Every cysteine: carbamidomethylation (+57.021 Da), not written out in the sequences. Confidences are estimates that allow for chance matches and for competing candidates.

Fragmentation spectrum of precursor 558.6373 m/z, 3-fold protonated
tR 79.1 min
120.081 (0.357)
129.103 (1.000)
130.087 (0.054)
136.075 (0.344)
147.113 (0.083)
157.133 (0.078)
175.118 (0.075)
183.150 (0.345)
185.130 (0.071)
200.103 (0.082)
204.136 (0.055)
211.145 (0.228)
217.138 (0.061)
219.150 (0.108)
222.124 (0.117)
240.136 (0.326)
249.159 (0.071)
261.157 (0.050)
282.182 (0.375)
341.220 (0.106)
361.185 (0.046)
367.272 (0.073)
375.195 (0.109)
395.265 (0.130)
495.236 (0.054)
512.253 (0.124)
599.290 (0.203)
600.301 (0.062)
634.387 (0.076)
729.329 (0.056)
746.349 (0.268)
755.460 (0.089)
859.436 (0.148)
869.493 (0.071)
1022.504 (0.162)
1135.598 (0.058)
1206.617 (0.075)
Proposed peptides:
#1 EKPLALYIFSHNNK (0.99)
Formula: C78H120N20O21 | Calculated mass: 1672.8937 Da | Mass error: -2.2 ppm | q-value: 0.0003 | Protein match: Aldehyde dehydrogenase family 3 member A2 (Aldh3a2, P30839) | Location: 356-369 | Protein's organism: Rattus norvegicus | Stretches of unproven order: E1-L4
Annotated peaks:
m/z 147.113: y1
m/z 261.157: y2
m/z 375.195: y3
m/z 512.253: y4
m/z 599.290: y5
m/z 746.349: y6
m/z 859.436: y7
m/z 1022.504: y8
m/z 1135.598: y9
m/z 1206.617: y10
m/z 129.103: y1-H2O
m/z 130.087: y1-NH3
m/z 495.236: y4-NH3
m/z 729.329: y6-NH3
m/z 240.136: b2-H2O
m/z 634.387: b6-H2O
m/z 157.133: LA-CO internal
m/z 183.150: PL-CO internal
m/z 185.130: LA internal
m/z 211.145: PL internal
m/z 282.182: PLA internal
m/z 395.265: PLAL internal
m/z 120.081: Imm-F
m/z 136.075: Imm-Y

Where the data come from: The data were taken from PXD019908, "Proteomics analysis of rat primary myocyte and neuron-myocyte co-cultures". The sample was obtained from Rattus norvegicus. The sample: material: neonatal cardiomyocyte and sympathetic neuron co-culture cells; treatment: co-culture with sympathetic stellate neurons. Digested with trypsin. MS instrument: Q Exactive.